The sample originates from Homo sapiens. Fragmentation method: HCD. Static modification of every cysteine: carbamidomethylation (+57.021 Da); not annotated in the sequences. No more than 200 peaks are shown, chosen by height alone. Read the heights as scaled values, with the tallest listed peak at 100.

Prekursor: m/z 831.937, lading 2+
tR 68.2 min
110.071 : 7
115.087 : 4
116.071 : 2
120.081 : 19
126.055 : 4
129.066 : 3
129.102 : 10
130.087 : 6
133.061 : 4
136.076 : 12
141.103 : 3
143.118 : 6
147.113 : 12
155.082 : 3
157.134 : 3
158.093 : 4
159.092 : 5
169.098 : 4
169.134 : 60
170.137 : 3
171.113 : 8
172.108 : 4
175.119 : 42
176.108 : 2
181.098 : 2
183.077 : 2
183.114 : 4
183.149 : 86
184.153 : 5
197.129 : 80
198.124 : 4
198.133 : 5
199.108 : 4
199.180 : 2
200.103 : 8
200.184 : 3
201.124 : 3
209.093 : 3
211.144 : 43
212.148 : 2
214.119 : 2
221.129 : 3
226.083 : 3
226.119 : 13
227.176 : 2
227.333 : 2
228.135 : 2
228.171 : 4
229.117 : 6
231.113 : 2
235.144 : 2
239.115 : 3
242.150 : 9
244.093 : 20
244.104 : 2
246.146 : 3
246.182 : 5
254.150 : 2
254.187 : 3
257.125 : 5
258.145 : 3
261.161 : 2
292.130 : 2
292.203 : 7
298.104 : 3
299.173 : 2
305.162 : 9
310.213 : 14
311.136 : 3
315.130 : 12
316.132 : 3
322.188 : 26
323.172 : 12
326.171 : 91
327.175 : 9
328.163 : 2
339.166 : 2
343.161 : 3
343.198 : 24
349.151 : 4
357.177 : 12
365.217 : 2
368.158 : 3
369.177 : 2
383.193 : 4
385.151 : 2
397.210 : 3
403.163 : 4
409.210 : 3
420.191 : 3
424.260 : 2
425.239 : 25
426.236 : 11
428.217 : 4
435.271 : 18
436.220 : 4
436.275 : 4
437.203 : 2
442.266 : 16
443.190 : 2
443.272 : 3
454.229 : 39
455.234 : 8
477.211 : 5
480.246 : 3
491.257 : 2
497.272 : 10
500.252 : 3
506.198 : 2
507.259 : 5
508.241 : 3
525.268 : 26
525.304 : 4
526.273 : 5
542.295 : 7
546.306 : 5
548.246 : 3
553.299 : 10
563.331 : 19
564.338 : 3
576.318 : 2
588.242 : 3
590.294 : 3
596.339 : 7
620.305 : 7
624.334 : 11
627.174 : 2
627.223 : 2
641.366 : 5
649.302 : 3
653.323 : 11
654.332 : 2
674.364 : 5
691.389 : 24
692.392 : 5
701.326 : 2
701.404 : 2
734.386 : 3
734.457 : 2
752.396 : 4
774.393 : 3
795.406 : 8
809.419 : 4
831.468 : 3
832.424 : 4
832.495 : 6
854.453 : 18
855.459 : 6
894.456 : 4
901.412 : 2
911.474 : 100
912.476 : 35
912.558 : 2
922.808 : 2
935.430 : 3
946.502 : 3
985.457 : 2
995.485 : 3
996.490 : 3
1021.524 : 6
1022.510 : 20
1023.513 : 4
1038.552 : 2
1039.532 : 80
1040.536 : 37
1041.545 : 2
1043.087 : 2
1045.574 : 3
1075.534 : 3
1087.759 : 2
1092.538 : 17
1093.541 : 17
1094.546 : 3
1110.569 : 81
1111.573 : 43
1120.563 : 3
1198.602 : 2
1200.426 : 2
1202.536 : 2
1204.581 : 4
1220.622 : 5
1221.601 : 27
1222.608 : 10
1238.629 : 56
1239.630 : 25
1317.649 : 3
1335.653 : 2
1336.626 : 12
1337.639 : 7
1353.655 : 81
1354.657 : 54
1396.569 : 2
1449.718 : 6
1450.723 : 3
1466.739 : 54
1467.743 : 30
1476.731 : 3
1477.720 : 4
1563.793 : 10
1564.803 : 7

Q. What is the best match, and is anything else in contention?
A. VPLDQAQGYQQLFR, very high

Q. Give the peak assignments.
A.
y7: 911.474
int(PLD): 326.171
int(PL-CO): 183.149
y11: 1353.655
y9: 1110.569
y8: 1039.532
b2: 197.129
a2: 169.134
y10: 1238.629
y11 isotope: 1354.657
y12: 1466.739
int(PL): 211.144
y9 isotope: 1111.573
y1: 175.119
int(PLDQ): 454.229
y8 isotope: 1040.536
y7 isotope: 912.476
y12 isotope: 1467.743
y10-NH3: 1221.601
int(PLDQA): 525.268
y2: 322.188
y10 isotope: 1239.630
b4: 425.239
y5: 691.389
y8-NH3: 1022.510
int(DQ): 244.093
y4: 563.331
Imm-F: 120.081
y6: 854.453
y3: 435.271
b3: 310.213
y11-NH3: 1336.626
int(LDQ): 357.177
Imm-Y: 136.076
int(DQA): 315.130
int(PLDQAQ): 653.323
b6: 624.334
y13: 1563.793
b5: 553.299
y10-NH3 isotope: 1222.608
int(PLD) isotope: 327.175
int(QL): 242.150
y2-NH3: 305.162
int(PLDQ) isotope: 455.234
int(QA): 200.103
b3-H2O: 292.203
y13 isotope: 1564.803
a6: 596.339
y11-NH3 isotope: 1337.639
int(LD): 229.117
y6 isotope: 855.459
y12-NH3: 1449.718
int(PL-CO) isotope: 184.153
y4-NH3: 546.306
y5-NH3: 674.364
b2 isotope: 198.133
int(PLDQA) isotope: 526.273
int(QGYQ): 477.211
y5 isotope: 692.392
int(QQ): 257.125
y1-NH3: 158.093
a5: 525.304
int(QGY): 349.151
y7-NH3: 894.456
y8-NH3 isotope: 1023.513
int(QA-CO): 172.108
b7: 752.396
y3 isotope: 436.275
b8: 809.419
int(LDQA): 428.217
y4 isotope: 564.338
int(LD-CO): 201.124
b7-H2O: 734.386
y12-NH3 isotope: 1450.723
a2 isotope: 170.137
int(YQQ): 420.191
int(DQA) isotope: 316.132
int(DQAQ): 443.190
int(PLDQAQ) isotope: 654.332
int(PL) isotope: 212.148
int(LF): 261.161
y11-H2O: 1335.653
int(QAQ): 328.163
y8 2nd isotope: 1041.545
int(YQ): 292.130

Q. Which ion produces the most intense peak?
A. The ion observed at m/z 911.474 is y7. It represents the last 7 residues (GYQQLFR), charge 1+.

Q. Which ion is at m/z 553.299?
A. The ion b5 gives the peak at m/z 553.299; it corresponds to the first 5 residues (VPLDQ), charge 1+.

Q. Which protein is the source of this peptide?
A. Glycine dehydrogenase (decarboxylating), mitochondrial (GLDC, P23378), residues 583 to 596.